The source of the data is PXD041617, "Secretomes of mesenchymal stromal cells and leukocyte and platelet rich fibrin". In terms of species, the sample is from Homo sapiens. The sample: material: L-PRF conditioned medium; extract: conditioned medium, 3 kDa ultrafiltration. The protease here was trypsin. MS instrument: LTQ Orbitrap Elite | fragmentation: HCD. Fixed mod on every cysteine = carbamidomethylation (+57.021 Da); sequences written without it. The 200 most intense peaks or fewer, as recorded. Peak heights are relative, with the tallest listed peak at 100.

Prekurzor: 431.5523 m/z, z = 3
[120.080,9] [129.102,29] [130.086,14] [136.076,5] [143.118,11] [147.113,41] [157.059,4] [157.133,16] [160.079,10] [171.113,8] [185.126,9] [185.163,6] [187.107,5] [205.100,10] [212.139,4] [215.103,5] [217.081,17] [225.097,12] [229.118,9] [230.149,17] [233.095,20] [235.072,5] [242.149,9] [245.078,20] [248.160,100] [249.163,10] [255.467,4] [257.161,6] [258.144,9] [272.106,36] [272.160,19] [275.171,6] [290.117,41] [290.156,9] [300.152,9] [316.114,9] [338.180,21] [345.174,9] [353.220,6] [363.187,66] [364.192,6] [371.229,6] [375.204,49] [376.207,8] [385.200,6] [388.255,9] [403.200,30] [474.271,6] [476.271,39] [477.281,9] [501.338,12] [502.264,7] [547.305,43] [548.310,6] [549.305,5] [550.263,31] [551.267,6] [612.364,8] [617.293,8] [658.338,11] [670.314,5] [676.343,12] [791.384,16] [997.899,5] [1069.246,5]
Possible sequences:
#1 MTGLVDEAIDTK (firm, 99%)
Formula: C54H93N13O21S | From protein: Vinculin (VCL, P18206) | Protein positions: 709-720 | Measured neutral mass: 1291.635 Da
Identified fragments: 147.113: y1, 248.160: y2, 363.187: y3, 476.271: y4, 547.305: y5, 676.343: y6, 791.384: y7, 233.095: b2, 290.117: b3, 403.200: b4, 502.264: b5, 617.293: b6, 129.102: y1-H2O, 130.086: y1-NH3, 230.149: y2-H2O, 345.174: y3-H2O, 658.338: y6-H2O, 272.106: b3-H2O, 205.100: a2, 375.204: a4, 474.271: a5, 143.118: int. GL-CO, 157.133: int. AI-CO, 171.113: int. GL, 185.126: int. AI, 187.107: int. VD-CO, 215.103: int. VD, 217.081: int. DT, 229.118: int. ID, 245.078: int. DE, 272.160: int. TGL, 300.152: int. AID, 316.114: int. DEA, 371.229: int. TGLV, 249.163: y2 13C, 364.192: y3 13C, 376.207: a4 13C, 548.310: y5 13C